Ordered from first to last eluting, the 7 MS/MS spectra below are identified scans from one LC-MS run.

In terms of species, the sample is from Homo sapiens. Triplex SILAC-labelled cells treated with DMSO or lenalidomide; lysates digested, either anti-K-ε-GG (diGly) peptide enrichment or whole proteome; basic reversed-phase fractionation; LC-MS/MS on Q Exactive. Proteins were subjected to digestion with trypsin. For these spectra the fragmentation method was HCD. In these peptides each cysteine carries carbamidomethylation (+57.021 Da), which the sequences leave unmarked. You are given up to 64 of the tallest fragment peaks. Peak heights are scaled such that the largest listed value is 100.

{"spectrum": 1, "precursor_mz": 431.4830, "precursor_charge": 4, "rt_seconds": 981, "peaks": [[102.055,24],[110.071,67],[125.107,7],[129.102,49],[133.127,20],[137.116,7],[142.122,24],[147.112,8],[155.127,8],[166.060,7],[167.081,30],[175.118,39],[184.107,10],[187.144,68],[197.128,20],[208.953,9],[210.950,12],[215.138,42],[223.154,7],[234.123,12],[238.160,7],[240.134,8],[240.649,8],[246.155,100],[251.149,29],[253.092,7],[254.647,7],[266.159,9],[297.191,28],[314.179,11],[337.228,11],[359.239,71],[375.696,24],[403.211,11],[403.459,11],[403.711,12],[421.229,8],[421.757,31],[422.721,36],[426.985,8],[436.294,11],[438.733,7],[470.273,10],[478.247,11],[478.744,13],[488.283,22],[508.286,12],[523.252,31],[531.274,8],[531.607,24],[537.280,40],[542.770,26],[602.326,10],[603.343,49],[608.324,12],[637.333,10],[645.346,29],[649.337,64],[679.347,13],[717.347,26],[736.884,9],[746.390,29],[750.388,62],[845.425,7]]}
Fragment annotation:
* 175.12 = y1+ +R
* 246.16 = y2+ +A
* 359.24 = y3+ +I
* 488.28 = y4+ +E
* 602.33 = y5+ +N
* 717.35 = y6+ +D
* 608.32 = y10++
* 736.88 = y12++ +KE
* 537.28 = y13+++ +H
* 403.21 = y13++++
* 251.15 = b2+ +LH
* 508.29 = b4+ +KE
* 254.65 = b4++
* 470.27 = y4-H2O+
* 478.25 = y8-H2O++
* 478.74 = y8-NH3++
* 542.77 = y9-H2O++
* 223.15 = a2+
* 426.99 = precursor-H2O++++
* 102.06 = immonium E
* 110.07 = immonium H
* 403.46 = y13++++ 13C
* 403.71 = y13++++ 13C2
Likeliest peptide: LHKEIEQKDNEIAR
Certainty: 99%
Other candidates: none
Stretches of unproven order: K3-E4, I5-K8

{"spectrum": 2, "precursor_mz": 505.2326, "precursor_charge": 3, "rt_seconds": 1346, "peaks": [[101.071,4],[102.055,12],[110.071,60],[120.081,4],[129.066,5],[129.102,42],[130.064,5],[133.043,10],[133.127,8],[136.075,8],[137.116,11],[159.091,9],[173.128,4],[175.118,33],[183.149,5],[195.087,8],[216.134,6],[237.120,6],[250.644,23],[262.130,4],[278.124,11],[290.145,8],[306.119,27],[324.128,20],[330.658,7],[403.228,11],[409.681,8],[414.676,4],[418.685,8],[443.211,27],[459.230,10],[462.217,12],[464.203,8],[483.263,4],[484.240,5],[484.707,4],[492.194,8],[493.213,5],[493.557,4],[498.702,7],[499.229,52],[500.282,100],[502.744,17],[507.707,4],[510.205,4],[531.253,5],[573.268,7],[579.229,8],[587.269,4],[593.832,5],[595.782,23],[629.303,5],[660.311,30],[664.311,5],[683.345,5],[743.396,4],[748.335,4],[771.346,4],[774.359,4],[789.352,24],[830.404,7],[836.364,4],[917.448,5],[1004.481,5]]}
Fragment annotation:
* 175.12 = y1+ +R
* 290.15 = y2+ +D
* 403.23 = y3+ +I
* 500.28 = y4+ +P
* 250.64 = y4++
* 660.31 = y5+ +C
* 330.66 = y5++
* 789.35 = y6+ +E
* 917.45 = y7+ +K
* 459.23 = y7++
* 1004.48 = y8+ +S
* 502.74 = y8++
* 595.78 = y9++ +W
* 664.31 = y10++ +H
* 443.21 = y10+++
* 462.22 = y11+++ +G
* 324.13 = b3+ +EGH
* 510.21 = b4+ +W
* 507.71 = b8++
* 771.35 = y6-H2O+
* 587.27 = y9-NH3++
* 306.12 = b3-H2O+
* 492.19 = b4-H2O+
* 579.23 = b5-H2O+
* 836.36 = b7-H2O+
* 418.69 = b7-H2O++
* 498.70 = b8-H2O++
* 102.06 = a1+
* 499.23 = precursor-H2O+++
* 195.09 = int(GH)
* 216.13 = int(SK)
* 531.25 = int(WSKE)
* 110.07 = immonium H
* 133.04 = immonium C(cam)
* 159.09 = immonium W
Likeliest peptide: EGHWSKECPIDR
Certainty: 99%
Other candidates: none
Stretches of unproven order: none

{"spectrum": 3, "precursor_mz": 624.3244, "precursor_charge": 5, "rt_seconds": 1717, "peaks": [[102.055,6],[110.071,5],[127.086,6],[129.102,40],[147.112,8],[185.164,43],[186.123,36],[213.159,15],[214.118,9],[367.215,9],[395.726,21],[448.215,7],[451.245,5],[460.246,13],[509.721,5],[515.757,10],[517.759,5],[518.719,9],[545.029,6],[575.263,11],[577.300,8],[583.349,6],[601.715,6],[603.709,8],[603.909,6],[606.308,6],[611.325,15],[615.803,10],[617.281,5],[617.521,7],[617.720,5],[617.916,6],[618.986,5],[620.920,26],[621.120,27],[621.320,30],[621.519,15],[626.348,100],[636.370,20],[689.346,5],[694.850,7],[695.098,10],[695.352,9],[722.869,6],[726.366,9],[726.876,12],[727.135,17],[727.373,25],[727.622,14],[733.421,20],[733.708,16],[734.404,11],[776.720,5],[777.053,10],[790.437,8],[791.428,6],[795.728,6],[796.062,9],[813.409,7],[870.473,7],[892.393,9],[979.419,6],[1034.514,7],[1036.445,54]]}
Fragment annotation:
* 147.11 = y1+ +K
* 636.37 = y5+
* 733.42 = y6+ +P
* 367.22 = y6++
* 790.44 = y7+ +G
* 395.73 = y7++
* 460.25 = y8++ +E
* 1034.51 = y9+ +D
* 517.76 = y9++
* 689.35 = y12++ +ETL
* 726.37 = y19+++
* 214.12 = b2+ +NV
* 813.41 = b7+
* 733.71 = b19+++
* 776.72 = b20+++ +E
* 795.73 = b21+++ +G
* 129.10 = y1-H2O+
* 451.25 = y8-H2O++
* 186.12 = a2+
* 620.92 = precursor-NH3^5
* 102.06 = immonium E
* 621.12 = precursor-NH3^5 13C
* 621.32 = precursor-NH3^5 13C2
* 621.52 = precursor-NH3^5 13C3
* 777.05 = b20+++ 13C
* 796.06 = b21+++ 13C
Likeliest peptide: NVKLNEDKPKETKSEETLDEGPPKYTK
Certainty: 90%
Other candidates: none
Stretches of unproven order: N1-V2, K3-D7, P9-E15, E16-L18, P23-T26

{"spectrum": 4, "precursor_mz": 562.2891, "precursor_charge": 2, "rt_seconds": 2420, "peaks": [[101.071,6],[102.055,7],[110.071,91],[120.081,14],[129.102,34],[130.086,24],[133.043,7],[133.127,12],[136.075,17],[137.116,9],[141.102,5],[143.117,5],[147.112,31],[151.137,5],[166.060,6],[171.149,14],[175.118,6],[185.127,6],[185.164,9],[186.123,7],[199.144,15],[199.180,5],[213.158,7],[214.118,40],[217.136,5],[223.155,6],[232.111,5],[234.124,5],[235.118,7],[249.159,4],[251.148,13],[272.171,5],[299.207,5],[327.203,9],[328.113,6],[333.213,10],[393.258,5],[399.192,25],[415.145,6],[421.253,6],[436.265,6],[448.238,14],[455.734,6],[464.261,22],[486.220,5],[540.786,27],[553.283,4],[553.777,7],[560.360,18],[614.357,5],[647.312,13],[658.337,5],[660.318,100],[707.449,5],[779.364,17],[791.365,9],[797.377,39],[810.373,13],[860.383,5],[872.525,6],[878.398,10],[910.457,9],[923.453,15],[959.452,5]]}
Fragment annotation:
* 147.11 = y1+ +K
* 333.21 = y3+ +SV
* 448.24 = y4+ +D
* 660.32 = y6+ +PD
* 797.38 = y7+ +H
* 399.19 = y7++
* 910.46 = y8+ +I
* 455.73 = y8++
* 214.12 = b2+ +[Carbamyl]-GL
* 327.20 = b3+ +I
* 464.26 = b4+ +H
* 791.37 = b7+ +PDD
* 878.40 = b8+ +S
* 129.10 = y1-H2O+
* 130.09 = y1-NH3+
* 779.36 = y7-H2O+
* 860.38 = b8-H2O+
* 959.45 = b9-H2O+
* 186.12 = a2+
* 299.21 = a3+
* 436.27 = a4+
* 553.28 = precursor-H2O++
* 553.78 = precursor-NH3++
* 223.16 = int(IH-CO)
* 235.12 = int(HP)
* 251.15 = int(IH)
* 328.11 = int(PDD)
* 415.15 = int(PDDS)
* 110.07 = immonium H
Likeliest peptide: [Carbamyl]-GLIHPDDSVK
Certainty: 99%
Other candidates: none
Stretches of unproven order: G1-L2, P5-D6

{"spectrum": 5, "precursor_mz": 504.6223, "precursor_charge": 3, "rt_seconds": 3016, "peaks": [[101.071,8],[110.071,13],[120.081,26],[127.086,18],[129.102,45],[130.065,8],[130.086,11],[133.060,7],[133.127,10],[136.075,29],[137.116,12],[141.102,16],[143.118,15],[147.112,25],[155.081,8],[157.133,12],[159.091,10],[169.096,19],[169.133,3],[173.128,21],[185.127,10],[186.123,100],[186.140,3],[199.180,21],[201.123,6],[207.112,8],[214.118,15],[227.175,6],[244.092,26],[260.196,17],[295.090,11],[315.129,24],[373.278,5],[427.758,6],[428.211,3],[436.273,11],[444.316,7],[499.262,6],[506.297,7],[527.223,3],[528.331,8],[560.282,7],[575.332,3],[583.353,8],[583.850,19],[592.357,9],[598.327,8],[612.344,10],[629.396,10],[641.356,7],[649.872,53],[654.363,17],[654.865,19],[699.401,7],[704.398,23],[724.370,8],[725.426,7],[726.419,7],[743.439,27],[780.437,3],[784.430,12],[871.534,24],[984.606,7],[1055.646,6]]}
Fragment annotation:
* 147.11 = y1+ +K
* 260.20 = y2+ +L
* 373.28 = y3+ +L
* 444.32 = y4+ +A
* 629.40 = y6+ +GQ
* 743.44 = y7+ +N
* 871.53 = y8+ +K
* 436.27 = y8++
* 1055.65 = y10+ +AI
* 528.33 = y10++
* 592.36 = y11++ +Q
* 649.87 = y12++ +D
* 699.40 = y13++ +V
* 214.12 = b2+ +NV
* 129.10 = y1-H2O+
* 130.09 = y1-NH3+
* 726.42 = y7-NH3+
* 427.76 = y8-NH3++
* 583.85 = y11-NH3++
* 641.36 = y12-NH3++
* 186.12 = a2+
* 157.13 = int(AI-CO)
* 185.13 = int(AI)
* 199.18 = int(LL-CO)
* 227.18 = int(LL)
* 244.09 = int(DQ)
* 315.13 = int(DQA)
* 428.21 = int(DQAI)
* 101.07 = immonium Q
Likeliest peptide: NVDQAIKNGQALLK
Certainty: 99%
Other candidates: none
Stretches of unproven order: A5-I6, G9-Q10

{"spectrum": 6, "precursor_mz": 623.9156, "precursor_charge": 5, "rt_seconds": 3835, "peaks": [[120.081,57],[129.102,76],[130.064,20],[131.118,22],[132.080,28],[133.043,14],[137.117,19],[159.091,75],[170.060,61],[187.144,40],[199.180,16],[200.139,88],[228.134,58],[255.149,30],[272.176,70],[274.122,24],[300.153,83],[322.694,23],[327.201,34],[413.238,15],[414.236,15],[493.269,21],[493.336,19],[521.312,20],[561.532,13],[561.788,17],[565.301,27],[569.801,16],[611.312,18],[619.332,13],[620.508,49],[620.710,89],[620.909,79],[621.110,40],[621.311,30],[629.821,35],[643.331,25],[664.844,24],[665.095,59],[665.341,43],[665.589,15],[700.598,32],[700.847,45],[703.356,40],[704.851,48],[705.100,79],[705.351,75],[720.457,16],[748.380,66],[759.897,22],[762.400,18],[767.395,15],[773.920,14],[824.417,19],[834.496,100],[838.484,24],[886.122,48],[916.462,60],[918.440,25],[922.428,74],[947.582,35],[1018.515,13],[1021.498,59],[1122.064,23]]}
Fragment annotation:
* 322.69 = y5++
* 565.30 = y9++
* 629.82 = y10++ +E
* 703.36 = y11++ +F
* 759.90 = y12++ +L
* 824.42 = y13++ +E
* 916.46 = y15++ +PS
* 611.31 = y15+++
* 1122.06 = y19++
* 748.38 = y19+++
* 886.12 = y23+++
* 621.31 = y10-NH3++
* 272.18 = a2+
* 620.51 = precursor-NH3^5
* 327.20 = int(TKP)
* 414.24 = int(PSTK)
* 120.08 = immonium F
* 133.04 = immonium C(cam)
* 159.09 = immonium W
* 620.71 = precursor-NH3^5 13C
* 620.91 = precursor-NH3^5 13C2
* 621.11 = precursor-NH3^5 13C3
Likeliest peptide: WLCPSTKPGEKPSELFELQEDEALRR
Certainty: 90%
Other candidates: none
Stretches of unproven order: W1-C3, P4-K7, P8-K11, P12-S13, L18-D21, E22-R26

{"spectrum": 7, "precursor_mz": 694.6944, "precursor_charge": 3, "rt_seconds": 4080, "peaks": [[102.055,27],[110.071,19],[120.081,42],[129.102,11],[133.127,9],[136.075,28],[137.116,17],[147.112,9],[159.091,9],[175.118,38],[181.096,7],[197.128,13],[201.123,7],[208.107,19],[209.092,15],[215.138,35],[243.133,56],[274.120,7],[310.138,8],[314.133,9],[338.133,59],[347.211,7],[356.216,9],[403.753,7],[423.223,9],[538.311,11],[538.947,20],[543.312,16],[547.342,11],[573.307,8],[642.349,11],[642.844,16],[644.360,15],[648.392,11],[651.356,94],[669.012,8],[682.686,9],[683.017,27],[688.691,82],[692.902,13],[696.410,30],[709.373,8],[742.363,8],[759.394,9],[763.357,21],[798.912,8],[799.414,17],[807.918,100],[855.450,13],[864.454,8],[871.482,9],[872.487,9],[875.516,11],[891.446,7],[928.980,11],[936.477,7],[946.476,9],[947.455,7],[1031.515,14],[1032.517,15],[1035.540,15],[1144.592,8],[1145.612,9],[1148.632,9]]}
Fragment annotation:
* 175.12 = y1+ +R
* 538.31 = y9++
* 651.36 = y11++ +PE
* 759.39 = y13++ +TD
* 807.92 = y14++ +P
* 864.45 = y15++ +L
* 928.98 = y16++ +E
* 642.35 = y11-H2O++
* 642.84 = y11-NH3++
* 798.91 = y14-H2O++
* 799.41 = y14-NH3++
* 855.45 = y15-H2O++
* 208.11 = b2-H2O+
* 209.09 = b2-NH3+
* 338.13 = b3-NH3+
* 763.36 = b7-H2O+
* 688.69 = precursor-H2O+++
* 215.14 = int(EL-CO)
* 243.13 = int(EL)
* 314.13 = int(PTD)
* 102.06 = immonium E
* 120.08 = immonium F
Likeliest peptide: QPELPTDPEGALREAFRR
Certainty: 90%
Other candidates: none
Stretches of unproven order: Q1-P2, T6-D7, P8-E9, G10-R17